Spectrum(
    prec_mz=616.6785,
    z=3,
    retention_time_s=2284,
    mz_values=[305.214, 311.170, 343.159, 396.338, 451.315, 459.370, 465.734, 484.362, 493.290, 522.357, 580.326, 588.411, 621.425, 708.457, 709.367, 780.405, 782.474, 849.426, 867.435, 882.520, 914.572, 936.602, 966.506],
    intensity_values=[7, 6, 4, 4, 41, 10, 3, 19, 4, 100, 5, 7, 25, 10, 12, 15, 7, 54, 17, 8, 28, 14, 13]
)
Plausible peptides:
- (tmtpro)-TSSEASVSSSVAK(tmtpro) (99%)
Molecular formula: C65[13C]14H136N16[15N]4O29; Error: +0.2 ppm; Matched intensity: 75%; Bond coverage: 10 of 12; From protein: CDKN2A-interacting protein (CDKN2AIP, Q9NXV6); Order taken from the database: T1-S2
Fragment annotation:
m/z 305.214: intact tag
m/z 451.315: y1
m/z 493.290: b2
m/z 522.357: y2
m/z 580.326: b3
m/z 621.425: y3
m/z 708.457: y4
m/z 709.367: b4
m/z 780.405: b5
m/z 849.426: b6-H2O
m/z 867.435: b6
m/z 882.520: y6
m/z 966.506: b7

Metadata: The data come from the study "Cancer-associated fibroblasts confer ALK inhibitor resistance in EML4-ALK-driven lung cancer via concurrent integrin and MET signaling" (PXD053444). The sample material stems from Homo sapiens. Conditions of this sample: run type: fraction series; extract: whole proteome (no phospho-enrichment); tmt channels: vehicle (DMSO) or ALK inhibitor (AL1), monoculture or coculture with fibroblasts, 4 replicates each; fraction: 12. Enzymatic digestion was performed using trypsin. Instrument used: Q Exactive.